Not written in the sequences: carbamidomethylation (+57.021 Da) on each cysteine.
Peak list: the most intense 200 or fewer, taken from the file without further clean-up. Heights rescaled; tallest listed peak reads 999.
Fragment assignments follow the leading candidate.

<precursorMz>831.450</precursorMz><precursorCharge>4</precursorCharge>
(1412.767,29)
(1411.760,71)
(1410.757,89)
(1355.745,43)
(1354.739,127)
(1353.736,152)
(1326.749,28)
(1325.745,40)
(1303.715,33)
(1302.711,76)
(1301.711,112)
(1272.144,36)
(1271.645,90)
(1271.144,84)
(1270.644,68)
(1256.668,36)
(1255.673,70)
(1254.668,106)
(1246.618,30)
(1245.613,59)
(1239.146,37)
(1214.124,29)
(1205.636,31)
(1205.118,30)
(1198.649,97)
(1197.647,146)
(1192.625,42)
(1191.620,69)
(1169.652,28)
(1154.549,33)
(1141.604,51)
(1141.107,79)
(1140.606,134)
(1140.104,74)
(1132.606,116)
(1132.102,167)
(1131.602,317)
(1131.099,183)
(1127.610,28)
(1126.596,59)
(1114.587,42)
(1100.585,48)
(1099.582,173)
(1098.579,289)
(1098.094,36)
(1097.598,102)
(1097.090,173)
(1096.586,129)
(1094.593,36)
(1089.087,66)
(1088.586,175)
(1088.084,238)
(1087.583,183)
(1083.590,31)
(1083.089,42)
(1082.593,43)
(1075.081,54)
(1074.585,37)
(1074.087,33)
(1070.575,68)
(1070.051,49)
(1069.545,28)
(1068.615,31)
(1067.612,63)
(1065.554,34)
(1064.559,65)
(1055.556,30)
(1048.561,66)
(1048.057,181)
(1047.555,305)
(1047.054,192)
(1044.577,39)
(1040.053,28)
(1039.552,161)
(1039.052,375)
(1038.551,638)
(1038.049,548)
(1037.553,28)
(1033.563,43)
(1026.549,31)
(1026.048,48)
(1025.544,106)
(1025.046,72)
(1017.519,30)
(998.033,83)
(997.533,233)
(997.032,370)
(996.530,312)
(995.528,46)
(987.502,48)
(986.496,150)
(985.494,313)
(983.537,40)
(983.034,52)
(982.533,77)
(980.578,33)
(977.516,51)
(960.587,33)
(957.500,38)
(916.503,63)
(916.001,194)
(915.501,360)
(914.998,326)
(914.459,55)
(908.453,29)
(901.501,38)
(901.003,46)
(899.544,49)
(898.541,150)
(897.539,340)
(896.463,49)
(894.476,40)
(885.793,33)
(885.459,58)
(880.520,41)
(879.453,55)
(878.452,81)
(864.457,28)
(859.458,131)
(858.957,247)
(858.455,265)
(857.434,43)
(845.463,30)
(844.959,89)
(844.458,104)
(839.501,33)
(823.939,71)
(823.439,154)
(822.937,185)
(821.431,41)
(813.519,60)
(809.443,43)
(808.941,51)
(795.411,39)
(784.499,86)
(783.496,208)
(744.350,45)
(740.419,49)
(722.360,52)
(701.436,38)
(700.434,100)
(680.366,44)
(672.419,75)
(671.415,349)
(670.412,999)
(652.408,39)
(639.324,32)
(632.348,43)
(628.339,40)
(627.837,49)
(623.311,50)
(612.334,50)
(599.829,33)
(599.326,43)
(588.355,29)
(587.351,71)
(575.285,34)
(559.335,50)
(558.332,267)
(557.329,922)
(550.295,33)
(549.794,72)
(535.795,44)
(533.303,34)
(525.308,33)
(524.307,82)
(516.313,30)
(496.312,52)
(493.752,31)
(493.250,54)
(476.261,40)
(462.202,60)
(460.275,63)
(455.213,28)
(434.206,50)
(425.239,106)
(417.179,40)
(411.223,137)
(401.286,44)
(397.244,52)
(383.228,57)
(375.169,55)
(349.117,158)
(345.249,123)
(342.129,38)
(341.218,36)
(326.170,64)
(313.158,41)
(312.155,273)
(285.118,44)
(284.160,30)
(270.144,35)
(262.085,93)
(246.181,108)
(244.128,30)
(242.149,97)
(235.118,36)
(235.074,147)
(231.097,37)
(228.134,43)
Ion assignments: 246.181 y2 +VK, 345.249 y3 +V, 460.275 y4 +D, 557.329 y5 +P, 670.412 y6 +L, 783.496 y7 +I, 897.539 y8 +N, 1044.577 y9 +M(ox), 1131.602 y10 +S, 1169.652 y22^2+, 231.097 b2 +TE, 744.350 b6, 857.434 b7 +L, 914.459 b8 +G, 985.494 b9 +A, 493.250 b9^2+, 1098.579 b10 +L, 549.794 b10^2+, 1197.647 b11 +V, 599.326 b11^2+, 1254.668 b12 +G, 627.837 b12^2+, 1353.736 b13 +V, 1410.757 b14 +G, 822.937 b16^2+ +PH, 858.455 b17^2+ +A, 914.998 b18^2+ +L, 996.530 b19^2+ +Y, 1047.054 b20^2+ +T, 1096.586 b21^2+ +V, 1140.104 b22^2+ +S, 1270.644 b24^2+ +M(ox)N, 652.408 y6-H2O, 880.520 y8-NH3, 980.578 y9-CH4SO, 1067.612 y10-CH4SO, 1114.587 y10-NH3, 342.129 b3-H2O, 455.213 b4-H2O, 1038.049 b20-H2O^2+, 1087.583 b21-H2O^2+, 1131.099 b22-H2O^2+, 1205.118 b23-NH3^2+, 957.500 a9, 1325.745 a13, 228.134 int(NI), 235.074 int(SM(ox)), 235.118 int(PH), 242.149 int(LGA), 262.085 int(M(ox)N), 312.155 int(PDV), 326.170 int(LPD), 341.218 int(NIL), 349.117 int(SM(ox)N), 375.169 int(M(ox)NI), 411.223 int(PDVV), 425.239 int(LPDV), 462.202 int(SM(ox)NI), 313.158 int(PDV) M+1, 493.752 b9^2+ M+1, 550.295 b10^2+ M+1, 558.332 y5 M+1, 559.335 y5 M+2, 599.829 b11^2+ M+1, 628.339 b12^2+ M+1, 671.415 y6 M+1, 672.419 y6 M+2, 784.499 y7 M+1, 823.439 b16^2+ M+1, 823.939 b16^2+ M+2, 858.957 b17^2+ M+1, 859.458 b17^2+ M+2, 898.541 y8 M+1, 899.544 y8 M+2, 915.501 b18^2+ M+1, 916.001 b18^2+ M+2, 916.503 b18^2+ M+3, 986.496 b9 M+1, 987.502 b9 M+2, 997.032 b19^2+ M+1, 997.533 b19^2+ M+2, 998.033 b19^2+ M+3, 1038.551 b20-H2O^2+ M+1, 1039.052 b20-H2O^2+ M+2, 1039.552 b20-H2O^2+ M+3, 1047.555 b20^2+ M+1, 1048.057 b20^2+ M+2, 1048.561 b20^2+ M+3, 1068.615 y10-CH4SO M+1, 1088.084 b21-H2O^2+ M+1, 1088.586 b21-H2O^2+ M+2, 1089.087 b21-H2O^2+ M+3, 1097.090 b21^2+ M+1, 1097.598 b21^2+ M+2, 1098.094 b21^2+ M+3, 1099.582 b10 M+1, 1100.585 b10 M+2, 1132.606 y10 M+1, 1140.606 b22^2+ M+1, 1141.107 b22^2+ M+2, 1141.604 b22^2+ M+3, 1198.649 b11 M+1, 1255.673 b12 M+1, 1256.668 b12 M+2, 1271.144 b24^2+ M+1, 1271.645 b24^2+ M+2, 1272.144 b24^2+ M+3, 1326.749 a13 M+1, 1354.739 b13 M+1, 1355.745 b13 M+2, 1411.760 b14 M+1, 1412.767 b14 M+2
Candidates, best first:
#1 TEELRDLGALVGVGPHALYTVSM(ox)NILPDVVK	confident
Modifications: oxidation on M23 | Formula: C148H244N38O46S | Intensity explained: 79% | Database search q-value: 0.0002 | Protein's organism: Coprothermobacter proteolyticus

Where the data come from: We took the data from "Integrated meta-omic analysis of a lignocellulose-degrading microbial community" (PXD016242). Conditions of this sample: organism: SEM1b microbial consortium (Ruminiclostridium thermocellum, Coprothermobacter proteolyticus, Methanothermobacter thermautotrophicus and others); material: cells from culture; medium: spruce cellulose medium; time: 13 h. Proteins were cut into peptides with trypsin. Precursors were fragmented using HCD; instrument: Q Exactive.